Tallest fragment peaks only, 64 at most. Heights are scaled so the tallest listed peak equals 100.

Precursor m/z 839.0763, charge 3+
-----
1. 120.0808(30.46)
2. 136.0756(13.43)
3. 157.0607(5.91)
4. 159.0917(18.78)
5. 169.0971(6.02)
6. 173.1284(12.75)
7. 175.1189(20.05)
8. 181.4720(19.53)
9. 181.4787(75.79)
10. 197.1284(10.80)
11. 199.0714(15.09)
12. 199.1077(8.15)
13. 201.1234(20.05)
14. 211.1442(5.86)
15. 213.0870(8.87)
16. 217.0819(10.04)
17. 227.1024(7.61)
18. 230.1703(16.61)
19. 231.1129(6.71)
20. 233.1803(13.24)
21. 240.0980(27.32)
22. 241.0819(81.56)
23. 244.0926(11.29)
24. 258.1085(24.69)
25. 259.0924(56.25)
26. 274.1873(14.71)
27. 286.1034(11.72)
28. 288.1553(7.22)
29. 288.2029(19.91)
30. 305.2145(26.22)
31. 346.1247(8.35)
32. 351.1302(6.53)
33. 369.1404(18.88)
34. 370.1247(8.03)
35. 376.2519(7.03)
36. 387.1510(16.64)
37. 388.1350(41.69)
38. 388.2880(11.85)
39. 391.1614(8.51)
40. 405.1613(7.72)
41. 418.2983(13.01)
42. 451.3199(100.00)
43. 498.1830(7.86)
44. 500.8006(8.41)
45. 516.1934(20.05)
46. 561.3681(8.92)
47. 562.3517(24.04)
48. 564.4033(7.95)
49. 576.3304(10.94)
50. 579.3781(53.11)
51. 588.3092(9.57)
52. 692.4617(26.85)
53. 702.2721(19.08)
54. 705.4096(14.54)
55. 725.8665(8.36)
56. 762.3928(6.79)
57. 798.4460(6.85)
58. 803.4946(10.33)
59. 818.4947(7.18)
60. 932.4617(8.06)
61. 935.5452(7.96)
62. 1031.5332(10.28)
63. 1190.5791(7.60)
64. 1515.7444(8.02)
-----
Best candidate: [Acetyl]-SEEQWVSLSSEEFDQLQK[TMTpro]
Est. probability: 0.90
PTMs: acetylation on the N-terminus and a TMTpro tag on K18; Precursor error: -0.6 ppm; Bond coverage: 8 of 17; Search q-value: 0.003; Taxon: Mus musculus; Measured neutral mass: 2514.207 Da; Residues whose order the peaks leave open: S1-E2, V6-F13, D14-Q15
Peak labels:
m/z 120.0808: immonium F
m/z 159.0917: immonium W
m/z 173.1284: int(SL-CO)
m/z 199.0714: int(SE-H2O)
m/z 201.1234: int(SL)
m/z 217.0819: int(SE)
m/z 240.0980: int(EQ-H2O)
m/z 241.0819: b2-H2O
m/z 244.0926: int(DQ)
m/z 258.1085: int(EQ)
m/z 259.0924: b2
m/z 288.1553: int(SLS)
m/z 305.2145: cleaved tag
m/z 346.1247: int(SEE)
m/z 369.1404: int(EEQ-H2O)
m/z 370.1247: b3-H2O
m/z 387.1510: int(EEQ)
m/z 388.1350: b3
m/z 391.1614: int(FDQ)
m/z 451.3199: y1
m/z 498.1830: b4-H2O
m/z 516.1934: b4
m/z 561.3681: y2-H2O
m/z 562.3517: y2-NH3
m/z 579.3781: y2
m/z 692.4617: y3
m/z 702.2721: b5
m/z 803.4946: y4-NH3
m/z 935.5452: y5

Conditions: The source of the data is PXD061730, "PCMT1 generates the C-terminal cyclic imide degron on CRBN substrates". Species listed for the study: Homo sapiens and Mus musculus. Sample conditions: run type: fraction series; material: hippocampus; tmt channels: wild type and Crbn knockout mice (4 each); fraction: 14. The peptides result from digestion with trypsin. Fragmentation by HCD; spectra measured on Orbitrap Eclipse.